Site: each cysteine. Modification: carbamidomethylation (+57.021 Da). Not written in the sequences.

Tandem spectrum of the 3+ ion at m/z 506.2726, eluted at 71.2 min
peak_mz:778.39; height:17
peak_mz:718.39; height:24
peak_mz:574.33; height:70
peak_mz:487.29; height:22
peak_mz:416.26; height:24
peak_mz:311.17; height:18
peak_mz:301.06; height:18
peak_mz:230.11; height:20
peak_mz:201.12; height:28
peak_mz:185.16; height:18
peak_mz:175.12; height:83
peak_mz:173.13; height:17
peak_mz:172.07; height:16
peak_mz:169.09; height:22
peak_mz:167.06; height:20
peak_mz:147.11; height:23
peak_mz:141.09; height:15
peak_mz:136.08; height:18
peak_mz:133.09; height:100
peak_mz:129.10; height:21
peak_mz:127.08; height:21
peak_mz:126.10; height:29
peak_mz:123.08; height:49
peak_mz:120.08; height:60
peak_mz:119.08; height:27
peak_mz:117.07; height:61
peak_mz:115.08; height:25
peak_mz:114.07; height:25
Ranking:
1) VTQLLEDGSSAQLR (confidence 90%)
Mass error: +4.4 ppm | Explained intensity: 32% | Measured neutral mass: 1515.796 Da | Order not fixed by the main ion series: V1-T2, Q3-D7, G8-S9, Q12-L13
Peaks accounted for: 175.12 y1, 416.26 y3, 487.29 y4, 574.33 y5, 718.39 y7, 201.12 b2, 311.17 b3-H2O, 173.13 a2

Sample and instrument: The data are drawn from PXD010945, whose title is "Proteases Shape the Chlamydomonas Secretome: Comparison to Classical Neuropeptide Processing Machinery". Material from Chlamydomonas reinhardtii was analysed. Recorded for this sample: material: soluble secretome of mating gametes; extract: SDS-PAGE gel slice, tryptic digest. Cleaved with trypsin. Acquired on Orbitrap Fusion.